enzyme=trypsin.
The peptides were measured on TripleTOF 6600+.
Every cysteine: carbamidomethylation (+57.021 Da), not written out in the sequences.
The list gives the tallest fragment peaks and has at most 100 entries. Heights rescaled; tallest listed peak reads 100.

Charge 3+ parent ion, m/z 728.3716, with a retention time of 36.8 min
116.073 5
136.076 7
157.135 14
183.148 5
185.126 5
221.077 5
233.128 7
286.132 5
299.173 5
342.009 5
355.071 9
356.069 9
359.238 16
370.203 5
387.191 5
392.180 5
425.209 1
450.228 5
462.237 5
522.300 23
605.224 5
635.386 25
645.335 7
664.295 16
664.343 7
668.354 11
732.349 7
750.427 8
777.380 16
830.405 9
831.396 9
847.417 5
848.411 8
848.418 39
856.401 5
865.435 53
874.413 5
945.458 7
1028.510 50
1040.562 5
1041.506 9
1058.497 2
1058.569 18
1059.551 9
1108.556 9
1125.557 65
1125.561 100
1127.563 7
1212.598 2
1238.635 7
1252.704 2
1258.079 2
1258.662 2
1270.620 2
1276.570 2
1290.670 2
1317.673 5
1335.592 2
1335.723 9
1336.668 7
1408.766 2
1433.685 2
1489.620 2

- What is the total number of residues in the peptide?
  Peptide length = 19 residues.

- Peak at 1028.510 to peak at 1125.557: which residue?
  Gap 97.047: proline (P), residue mass 97.053.

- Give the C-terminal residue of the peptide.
  That is arginine (R).

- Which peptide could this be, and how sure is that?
  ALSDYLNAPLPYDDLYALR
Certainty: 98%

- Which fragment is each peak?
    1125.56 y9
  865.44 y7
  1028.51 y8
  848.42 b8
  635.39 y5
  522.30 y4
  1058.57 b10
  359.24 y3
  777.38 b7
  157.14 a2
  668.35 y11++
  831.40 b8-NH3
  830.41 b8-H2O
  1041.51 b10-NH3
  750.43 y6
  136.08 Y immonium
  645.34 b6-H2O
  945.46 b9
  1238.64 y10
  185.13 b2
  299.17 int. LNA
  387.19 b4
  392.18 int. DYL
  462.24 int. YLNA
  847.42 y7-H2O
  1317.67 y11-H2O
  1433.69 b13

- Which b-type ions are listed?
  b2, b4, b7, b8, b9, b10 and b13.

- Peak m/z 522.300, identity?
  At m/z 522.300: y4, corresponding to the last 4 residues (YALR), charge 1+.

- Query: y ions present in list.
  y3, y4, y5, y6, y7, y8, y9, y10 and y11.